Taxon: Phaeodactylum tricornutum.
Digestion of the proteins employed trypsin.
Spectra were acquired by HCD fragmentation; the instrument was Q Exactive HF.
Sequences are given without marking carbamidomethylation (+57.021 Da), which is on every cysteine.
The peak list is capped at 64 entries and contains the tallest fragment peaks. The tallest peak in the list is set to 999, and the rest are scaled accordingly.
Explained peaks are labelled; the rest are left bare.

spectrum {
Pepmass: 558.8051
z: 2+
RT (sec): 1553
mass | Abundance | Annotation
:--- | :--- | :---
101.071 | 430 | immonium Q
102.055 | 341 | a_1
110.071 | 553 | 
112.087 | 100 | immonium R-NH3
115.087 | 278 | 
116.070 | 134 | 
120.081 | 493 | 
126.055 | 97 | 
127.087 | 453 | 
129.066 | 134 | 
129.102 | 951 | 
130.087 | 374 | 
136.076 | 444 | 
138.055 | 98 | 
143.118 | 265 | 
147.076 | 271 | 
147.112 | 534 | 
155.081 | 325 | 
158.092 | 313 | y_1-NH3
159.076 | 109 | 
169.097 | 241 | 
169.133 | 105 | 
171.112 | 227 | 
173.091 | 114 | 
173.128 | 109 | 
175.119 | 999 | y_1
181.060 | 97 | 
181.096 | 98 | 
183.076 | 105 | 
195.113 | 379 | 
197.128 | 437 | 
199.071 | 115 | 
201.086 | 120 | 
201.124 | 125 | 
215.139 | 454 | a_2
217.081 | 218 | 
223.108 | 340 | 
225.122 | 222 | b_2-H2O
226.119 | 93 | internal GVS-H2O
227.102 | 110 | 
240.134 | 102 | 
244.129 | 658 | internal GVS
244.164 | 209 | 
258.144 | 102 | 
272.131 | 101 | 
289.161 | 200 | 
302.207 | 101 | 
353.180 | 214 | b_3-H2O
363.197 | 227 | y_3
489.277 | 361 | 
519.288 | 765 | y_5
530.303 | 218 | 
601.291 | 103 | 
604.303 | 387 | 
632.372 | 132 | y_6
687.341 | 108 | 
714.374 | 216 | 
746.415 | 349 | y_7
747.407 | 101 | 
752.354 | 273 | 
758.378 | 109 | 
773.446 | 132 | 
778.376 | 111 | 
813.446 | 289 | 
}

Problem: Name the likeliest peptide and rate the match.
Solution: ELQNLGVSTR [0.99]

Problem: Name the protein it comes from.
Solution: SAP domain-containing protein (PTTT1_LOCUS54903, A0A8J9X917), residues 158 to 167.